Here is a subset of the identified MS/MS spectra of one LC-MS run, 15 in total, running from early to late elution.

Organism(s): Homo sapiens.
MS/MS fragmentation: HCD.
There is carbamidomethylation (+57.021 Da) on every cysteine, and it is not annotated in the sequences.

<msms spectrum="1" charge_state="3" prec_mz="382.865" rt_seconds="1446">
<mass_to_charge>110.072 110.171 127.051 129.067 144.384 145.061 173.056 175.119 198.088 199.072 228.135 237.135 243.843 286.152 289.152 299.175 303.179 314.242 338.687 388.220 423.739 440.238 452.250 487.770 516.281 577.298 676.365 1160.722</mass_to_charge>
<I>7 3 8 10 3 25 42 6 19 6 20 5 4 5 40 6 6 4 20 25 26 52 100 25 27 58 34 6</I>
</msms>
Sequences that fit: {"N[Deamidated]GAGAVVHHQR": 0.99}
Molecular formula: C47H75N19O15 | Protein: Epsin-3 (EPN3, Q9H201) | Precursor neutral mass: 1145.573 Da
Fragment ions:
y1 175.119
y2 303.179
y3 440.238
y4 577.298
y4^2+ 289.152
y5 676.365
y5^2+ 338.687
y6^2+ 388.220
y7^2+ 423.739
y8^2+ 452.250
y9^2+ 487.770
y10^2+ 516.281
b2 173.056
y2-NH3 286.152
a2 145.061
internal GA 129.067
internal GAV 228.135
internal VH 237.135
internal AGAV 299.175
Imm-H 110.072

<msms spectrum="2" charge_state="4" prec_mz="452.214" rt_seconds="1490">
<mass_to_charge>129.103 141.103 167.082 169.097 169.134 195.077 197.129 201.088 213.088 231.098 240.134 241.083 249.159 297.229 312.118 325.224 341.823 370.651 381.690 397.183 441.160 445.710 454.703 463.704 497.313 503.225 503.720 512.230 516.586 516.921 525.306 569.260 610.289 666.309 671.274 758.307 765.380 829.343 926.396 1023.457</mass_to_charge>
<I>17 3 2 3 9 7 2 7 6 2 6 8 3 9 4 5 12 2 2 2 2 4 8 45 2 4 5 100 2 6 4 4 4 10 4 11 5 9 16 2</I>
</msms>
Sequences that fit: {"EEAEKPVPPASHRDED": 0.90}
Molecular formula: C75H116N22O30 | Protein: Epsin-3 (EPN3, Q9H201) | Precursor neutral mass: 1804.827 Da
Fragment ions:
y5 671.274
y6 758.307
y7 829.343
y8 926.396
y8^2+ 463.704
y9 1023.457
y9^2+ 512.230
y9^3+ 341.823
y11^2+ 610.289
y14^3+ 516.586
y6-H2O^2+ 370.651
y8-H2O^2+ 454.703
y9-H2O^2+ 503.225
y9-NH3^2+ 503.720
b2-H2O 241.083
b3-H2O 312.118
b4-H2O 441.160
b5-H2O 569.260
b6-H2O 666.309
b7-H2O 765.380
a2 231.098
internal PA-CO 141.103
internal PA 169.097
internal PV-CO 169.134
internal PV 197.129
internal EA 201.088
internal KPV 325.224

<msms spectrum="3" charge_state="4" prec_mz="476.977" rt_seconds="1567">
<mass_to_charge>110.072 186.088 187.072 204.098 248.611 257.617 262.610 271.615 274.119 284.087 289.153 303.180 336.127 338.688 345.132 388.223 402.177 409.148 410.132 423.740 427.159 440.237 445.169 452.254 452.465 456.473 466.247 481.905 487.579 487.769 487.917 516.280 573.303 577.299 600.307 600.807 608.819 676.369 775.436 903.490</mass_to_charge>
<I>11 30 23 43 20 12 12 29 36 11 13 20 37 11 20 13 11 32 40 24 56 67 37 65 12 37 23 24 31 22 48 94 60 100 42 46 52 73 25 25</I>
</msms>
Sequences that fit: {"QGDGSPM[Oxidation]ANGAGAVVHHQR": 0.99}
Molecular formula: C76H121N29O27S | Protein: Epsin-3 (EPN3, Q9H201) | Precursor neutral mass: 1903.879 Da
Fragment ions:
y2 303.180
y3 440.237
y4 577.299
y4^2+ 289.153
y5 676.369
y5^2+ 338.688
y6 775.436
y6^2+ 388.223
y7^2+ 423.740
y8 903.490
y8^2+ 452.254
y9^2+ 487.769
y10^2+ 516.280
y11^2+ 573.303
y12^2+ 608.819
y14^3+ 487.579
b2 186.088
b5 445.169
y12-NH3^2+ 600.307
b3-NH3 284.087
b5-H2O 427.159
Imm-H 110.072
y14^3+ M+1 487.917
y12-NH3^2+ M+1 600.807

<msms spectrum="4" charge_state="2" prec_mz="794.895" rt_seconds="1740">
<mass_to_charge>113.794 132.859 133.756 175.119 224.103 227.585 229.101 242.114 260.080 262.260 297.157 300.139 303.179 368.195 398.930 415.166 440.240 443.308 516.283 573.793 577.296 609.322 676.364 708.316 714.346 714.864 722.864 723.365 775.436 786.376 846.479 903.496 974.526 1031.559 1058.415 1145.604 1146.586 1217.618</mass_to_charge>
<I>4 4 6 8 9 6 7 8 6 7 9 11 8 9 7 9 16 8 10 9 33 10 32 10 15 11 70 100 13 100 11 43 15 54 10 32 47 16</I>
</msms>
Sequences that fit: {"GSPMANGAGAVVHHQR": 0.99}
Molecular formula: C65H105N25O20S | Protein: Epsin-3 (EPN3, Q9H201) | Precursor neutral mass: 1587.775 Da
Fragment ions:
y1 175.119
y2 303.179
y3 440.240
y4 577.296
y5 676.364
y6 775.436
y7 846.479
y8 903.496
y9 974.526
y10 1031.559
y10^2+ 516.283
y11 1145.604
y14^2+ 722.864
b3 242.114
y14-NH3^2+ 714.346
b3-H2O 224.103
prec-NH3^2+ 786.376
internal PM 229.101
internal PMA 300.139
y14^2+ M+1 723.365

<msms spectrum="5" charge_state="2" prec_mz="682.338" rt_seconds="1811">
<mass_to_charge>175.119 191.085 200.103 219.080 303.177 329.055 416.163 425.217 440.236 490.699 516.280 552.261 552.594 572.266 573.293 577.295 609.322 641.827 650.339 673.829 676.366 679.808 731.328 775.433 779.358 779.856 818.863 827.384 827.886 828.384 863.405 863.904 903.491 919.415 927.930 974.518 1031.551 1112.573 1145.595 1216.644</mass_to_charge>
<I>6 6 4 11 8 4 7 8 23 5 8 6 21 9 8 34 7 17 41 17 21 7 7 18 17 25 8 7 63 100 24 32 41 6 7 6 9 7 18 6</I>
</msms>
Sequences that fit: {"M[Oxidation]ANGAGAVVHHQR": 0.99}
Molecular formula: C55H90N22O17S | Protein: Epsin-3 (EPN3, Q9H201) | Precursor neutral mass: 1362.661 Da
Fragment ions:
y1 175.119
y2 303.177
y3 440.236
y4 577.295
y5 676.366
y6 775.433
y8 903.491
y9 974.518
y10 1031.551
y10^2+ 516.280
y11 1145.595
y12 1216.644
b2 219.080
a2 191.085
prec-CH4SO^2+ 650.339
prec-NH3^2+ 673.829
internal AGA 200.103

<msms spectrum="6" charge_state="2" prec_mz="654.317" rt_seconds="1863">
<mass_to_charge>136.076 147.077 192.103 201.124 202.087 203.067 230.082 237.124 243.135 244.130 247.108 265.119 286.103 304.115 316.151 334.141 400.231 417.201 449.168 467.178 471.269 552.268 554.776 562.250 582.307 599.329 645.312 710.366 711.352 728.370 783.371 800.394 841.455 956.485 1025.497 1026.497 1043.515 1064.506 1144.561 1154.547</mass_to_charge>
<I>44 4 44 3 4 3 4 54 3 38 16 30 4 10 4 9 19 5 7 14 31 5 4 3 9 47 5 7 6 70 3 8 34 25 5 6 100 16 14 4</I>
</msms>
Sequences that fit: {"YTSDLEQARPQ": 0.99}
Molecular formula: C55H86N16O21 | Protein: Epsin-3 (EPN3, Q9H201) | Precursor neutral mass: 1306.619 Da
Fragment ions:
y1 147.077
y2 244.130
y3 400.231
y4 471.269
y5 599.329
y6 728.370
y7 841.455
y8 956.485
y9 1043.515
y10 1144.561
b2 265.119
b4 467.178
b9 1064.506
y5-NH3 582.307
y6-H2O 710.366
y9-H2O 1025.497
y9-NH3 1026.497
b2-H2O 247.108
b3-H2O 334.141
b4-H2O 449.168
b5-H2O 562.250
a2 237.124
prec-H2O^2+ 645.312
internal SD 203.067
internal LE 243.135
internal TSD-H2O 286.103
internal TSD 304.115
internal SDL 316.151
internal TSDL 417.201
Imm-Y 136.076

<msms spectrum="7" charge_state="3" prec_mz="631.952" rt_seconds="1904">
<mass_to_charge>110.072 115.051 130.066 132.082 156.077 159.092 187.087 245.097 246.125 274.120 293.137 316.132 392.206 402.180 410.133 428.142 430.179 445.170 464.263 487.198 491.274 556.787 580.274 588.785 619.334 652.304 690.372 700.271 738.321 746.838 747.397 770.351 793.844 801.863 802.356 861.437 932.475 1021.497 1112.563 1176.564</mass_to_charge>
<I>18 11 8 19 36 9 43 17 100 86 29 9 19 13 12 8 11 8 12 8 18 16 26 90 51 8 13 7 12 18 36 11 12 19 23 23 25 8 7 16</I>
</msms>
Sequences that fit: {"SWQGDGSPM[Oxidation]ANGAGAVVHH": 0.99}
Molecular formula: C79H116N26O27S | Protein: Epsin-3 (EPN3, Q9H201) | Precursor neutral mass: 1892.834 Da
Fragment ions:
y1 156.077
y2 293.137
y3 392.206
y4 491.274
y6 619.334
y7 690.372
y8 747.397
y9 861.437
y10 932.475
y12 1176.564
y12^2+ 588.785
y16^2+ 746.838
b2 274.120
b3 402.180
y12-CH4SO 1112.563
y12-CH4SO^2+ 556.787
y12-NH3^2+ 580.274
y14-NH3^2+ 652.304
y16-NH3^2+ 738.321
y17-H2O^2+ 801.863
y17-NH3^2+ 802.356
b7-H2O 700.271
a2 246.125
internal PM[Oxidation] 245.097
internal PM[Oxidation]A 316.132
internal PM[Oxidation]AN 430.179
internal WQGD 487.198
Imm-H 110.072
Imm-W 159.092

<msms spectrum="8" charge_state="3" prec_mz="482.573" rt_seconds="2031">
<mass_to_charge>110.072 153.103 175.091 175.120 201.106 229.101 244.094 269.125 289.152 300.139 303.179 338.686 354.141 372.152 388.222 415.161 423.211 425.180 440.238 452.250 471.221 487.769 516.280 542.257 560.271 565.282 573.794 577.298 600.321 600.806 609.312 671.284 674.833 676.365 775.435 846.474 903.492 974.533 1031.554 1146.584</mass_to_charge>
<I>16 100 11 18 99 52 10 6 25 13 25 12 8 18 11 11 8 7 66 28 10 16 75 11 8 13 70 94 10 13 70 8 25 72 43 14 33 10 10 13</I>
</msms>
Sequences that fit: {"PMAN[Deamidated]GAGAVVHHQR": 0.99}
Molecular formula: C60H96N22O18S | Protein: Epsin-3 (EPN3, Q9H201) | Precursor neutral mass: 1444.697 Da
Fragment ions:
y1 175.120
y2 303.179
y3 440.238
y4 577.298
y4^2+ 289.152
y5 676.365
y5^2+ 338.686
y6 775.435
y6^2+ 388.222
y7 846.474
y8 903.492
y8^2+ 452.250
y9 974.533
y9^2+ 487.769
y10 1031.554
y10^2+ 516.280
y11 1146.584
y11^2+ 573.794
y12^2+ 609.312
y13^2+ 674.833
b2 229.101
b3 300.139
b8 671.284
y3-NH3 423.211
y4-NH3 560.271
y11-NH3^2+ 565.282
a2 201.106
internal AN[Deamidated]G 244.094
Imm-H 110.072

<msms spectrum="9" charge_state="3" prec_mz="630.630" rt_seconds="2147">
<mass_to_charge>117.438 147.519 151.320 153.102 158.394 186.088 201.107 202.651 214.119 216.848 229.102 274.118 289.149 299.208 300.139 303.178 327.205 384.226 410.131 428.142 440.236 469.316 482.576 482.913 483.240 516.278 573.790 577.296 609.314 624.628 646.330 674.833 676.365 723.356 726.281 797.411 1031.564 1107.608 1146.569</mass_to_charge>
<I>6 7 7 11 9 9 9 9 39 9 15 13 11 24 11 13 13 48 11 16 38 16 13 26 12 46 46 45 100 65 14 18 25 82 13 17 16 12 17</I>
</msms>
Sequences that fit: {"QGDGSPMAN[Deamidated]GAGAVVHHQR": 0.99}
Molecular formula: C76H120N28O27S | Protein: Epsin-3 (EPN3, Q9H201) | Precursor neutral mass: 1888.868 Da
Fragment ions:
y2 303.178
y3 440.236
y4 577.296
y4^2+ 289.149
y5 676.365
y10 1031.564
y10^2+ 516.278
y11 1146.569
y11^2+ 573.790
y12^2+ 609.314
y13^2+ 674.833
y14^2+ 723.356
b2 186.088
b5-NH3 428.142
b8-H2O 726.281
prec-H2O^3+ 624.628
internal PM-CO 201.107
internal PM 229.102
internal PMA 300.139
internal GAVV 327.205

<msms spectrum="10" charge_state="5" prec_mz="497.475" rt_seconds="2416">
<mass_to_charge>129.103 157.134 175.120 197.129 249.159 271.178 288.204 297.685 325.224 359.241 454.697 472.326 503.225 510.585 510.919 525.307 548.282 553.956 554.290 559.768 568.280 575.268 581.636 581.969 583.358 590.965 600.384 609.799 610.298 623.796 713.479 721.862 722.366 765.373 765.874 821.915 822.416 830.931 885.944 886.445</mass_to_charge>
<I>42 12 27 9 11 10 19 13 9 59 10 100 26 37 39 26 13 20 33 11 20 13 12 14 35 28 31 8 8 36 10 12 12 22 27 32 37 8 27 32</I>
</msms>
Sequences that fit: {"AEKPVPPASHRDEDLQLQLALR": 0.90}
Molecular formula: C108H179N33O34 | Protein: Epsin-3 (EPN3, Q9H201) | Precursor neutral mass: 2482.339 Da
Fragment ions:
y1 175.120
y2 288.204
y3 359.241
y4 472.326
y5 600.384
b5 525.307
b14^2+ 765.373
b14^3+ 510.585
b15^2+ 821.915
b15^3+ 548.282
b16^2+ 885.944
b16^3+ 590.965
y2-NH3 271.178
y5-NH3 583.358
internal PV 197.129
internal KPV 325.224
b14^3+ M+1 510.919
b14^2+ M+1 765.874
b15^2+ M+1 822.416
b16^2+ M+1 886.445

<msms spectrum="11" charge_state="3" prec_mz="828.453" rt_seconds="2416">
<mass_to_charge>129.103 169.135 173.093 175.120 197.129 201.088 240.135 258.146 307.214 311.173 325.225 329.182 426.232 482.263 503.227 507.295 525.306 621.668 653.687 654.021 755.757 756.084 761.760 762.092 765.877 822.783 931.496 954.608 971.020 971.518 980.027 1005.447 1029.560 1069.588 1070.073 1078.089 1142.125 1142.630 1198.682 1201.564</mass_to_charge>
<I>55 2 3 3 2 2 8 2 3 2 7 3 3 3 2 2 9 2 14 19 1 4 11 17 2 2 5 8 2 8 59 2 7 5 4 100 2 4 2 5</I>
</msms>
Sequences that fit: {"AEKPVPPASHRDEDLQLQLALR": 0.90}
Molecular formula: C108H179N33O34 | Protein: Epsin-3 (EPN3, Q9H201) | Precursor neutral mass: 2482.337 Da
Fragment ions:
y1 175.120
y8 954.608
y10 1198.682
y16^2+ 931.496
y17^2+ 980.027
y18^2+ 1029.560
y19^2+ 1078.089
y20^2+ 1142.125
y20^3+ 761.760
b2 201.088
b3 329.182
b4 426.232
b5 525.306
y17-H2O^2+ 971.020
y17-NH3^2+ 971.518
y19-NH3^2+ 1069.588
b3-H2O 311.173
b5-H2O 507.295
a2 173.093
prec-NH3^3+ 822.783
internal PV-CO 169.135
internal PV 197.129
internal EK-H2O 240.135
internal EK 258.146
internal KPV 325.225
y20^3+ M+1 762.092
y20^2+ M+1 1142.630

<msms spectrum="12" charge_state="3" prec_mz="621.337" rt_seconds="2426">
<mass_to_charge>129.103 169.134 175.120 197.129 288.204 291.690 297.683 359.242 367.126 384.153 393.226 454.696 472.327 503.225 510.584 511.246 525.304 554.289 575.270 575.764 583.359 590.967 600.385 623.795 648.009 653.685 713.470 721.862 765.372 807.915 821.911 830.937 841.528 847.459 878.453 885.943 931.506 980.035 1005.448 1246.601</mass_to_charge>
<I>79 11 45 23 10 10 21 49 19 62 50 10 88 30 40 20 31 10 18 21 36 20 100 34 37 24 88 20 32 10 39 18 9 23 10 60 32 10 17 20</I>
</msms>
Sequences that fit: {"PASHRDEDLQLQLALR": 0.99}
Molecular formula: C79H132N26O26 | Protein: Epsin-3 (EPN3, Q9H201) | Precursor neutral mass: 1860.989 Da
Fragment ions:
y1 175.120
y2 288.204
y3 359.242
y4 472.327
y5 600.385
y6 713.470
y7 841.528
y14^2+ 847.459
b8^2+ 454.696
b9^2+ 511.246
b10^2+ 575.270
y5-NH3 583.359
prec^2+ 931.506

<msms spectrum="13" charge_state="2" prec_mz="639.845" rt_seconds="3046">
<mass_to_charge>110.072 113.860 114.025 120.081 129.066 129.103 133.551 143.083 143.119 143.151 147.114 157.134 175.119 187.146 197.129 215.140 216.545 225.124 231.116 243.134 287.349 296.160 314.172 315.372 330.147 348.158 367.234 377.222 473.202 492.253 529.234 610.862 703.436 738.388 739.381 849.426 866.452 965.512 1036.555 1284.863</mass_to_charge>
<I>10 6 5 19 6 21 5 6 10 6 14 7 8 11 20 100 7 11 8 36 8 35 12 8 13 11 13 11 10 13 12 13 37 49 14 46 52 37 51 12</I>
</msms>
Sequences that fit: {"EIAVQFVDMVK": 0.99}
Molecular formula: C58H95N13O17S | Protein: D-3-phosphoglycerate dehydrogenase (PHGDH, O43175) | Precursor neutral mass: 1277.675 Da
Fragment ions:
y1 147.114
y3 377.222
y4 492.253
y5^2+ 296.160
y6 738.388
y7 866.452
y8 965.512
y9 1036.555
b2 243.134
b3 314.172
y1-H2O 129.103
y7-NH3 849.426
b2-H2O 225.124
a2 215.140
internal MV 231.116
Imm-F 120.081

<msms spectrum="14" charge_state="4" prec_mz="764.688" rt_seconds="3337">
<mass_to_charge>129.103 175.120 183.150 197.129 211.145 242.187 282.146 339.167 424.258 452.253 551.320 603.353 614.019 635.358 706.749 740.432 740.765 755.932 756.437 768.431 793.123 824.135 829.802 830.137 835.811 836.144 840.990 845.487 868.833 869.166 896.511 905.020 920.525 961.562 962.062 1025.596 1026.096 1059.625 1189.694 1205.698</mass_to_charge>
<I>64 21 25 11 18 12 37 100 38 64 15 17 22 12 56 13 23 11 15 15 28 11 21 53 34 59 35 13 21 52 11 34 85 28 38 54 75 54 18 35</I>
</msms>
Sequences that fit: {"[Gln->pyro-Glu]-QAVGLVQGTTPVLQGLNGAVFRPEVPLRR": 0.90}
Molecular formula: C137H227N41O38 | Protein: D-3-phosphoglycerate dehydrogenase (PHGDH, O43175) | Precursor neutral mass: 3054.723 Da
Fragment ions:
y1 175.120
y13^2+ 755.932
y15^2+ 840.990
y16^2+ 905.020
y17^2+ 961.562
y19^2+ 1059.625
y19^3+ 706.749
y20^3+ 740.432
y22^3+ 793.123
y23^3+ 835.811
y24^3+ 868.833
b3 282.146
b4 339.167
b5 452.253
b6 551.320
y16-NH3^2+ 896.511
a5 424.258
internal PL-CO 183.150
internal PV 197.129
internal PL 211.145
y20^3+ M+1 740.765
y13^2+ M+1 756.437
y23^3+ M+1 836.144
y24^3+ M+1 869.166
y17^2+ M+1 962.062

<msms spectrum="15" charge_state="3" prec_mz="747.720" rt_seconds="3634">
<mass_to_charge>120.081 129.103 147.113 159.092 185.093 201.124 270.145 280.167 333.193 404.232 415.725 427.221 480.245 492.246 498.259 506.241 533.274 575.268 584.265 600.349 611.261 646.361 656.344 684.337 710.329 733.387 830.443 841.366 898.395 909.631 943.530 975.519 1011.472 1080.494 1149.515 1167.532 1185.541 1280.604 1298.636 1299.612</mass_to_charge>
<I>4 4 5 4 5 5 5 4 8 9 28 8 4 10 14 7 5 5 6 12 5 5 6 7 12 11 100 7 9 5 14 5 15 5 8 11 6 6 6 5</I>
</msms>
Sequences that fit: {"GETWHVMGISSLLPSLEAWK": 0.99}
Molecular formula: C103H157N25O29S | Protein: D-3-phosphoglycerate dehydrogenase (PHGDH, O43175) | Precursor neutral mass: 2240.138 Da
Fragment ions:
y1 147.113
y2 333.193
y3 404.232
y4 533.274
y5 646.361
y6 733.387
y7 830.443
y7^2+ 415.725
y8 943.530
b5 611.261
b6 710.329
b7 841.366
b8 898.395
b9 1011.472
b9^2+ 506.241
b11 1185.541
b12 1298.636
y1-H2O 129.103
b10-H2O 1080.494
b11-H2O 1167.532
b11-H2O^2+ 584.265
b12-H2O 1280.604
internal PS 185.093
internal IS 201.124
internal PSLE 427.221
internal PSLEA 498.259
internal PSLEAW 684.337
Imm-W 159.092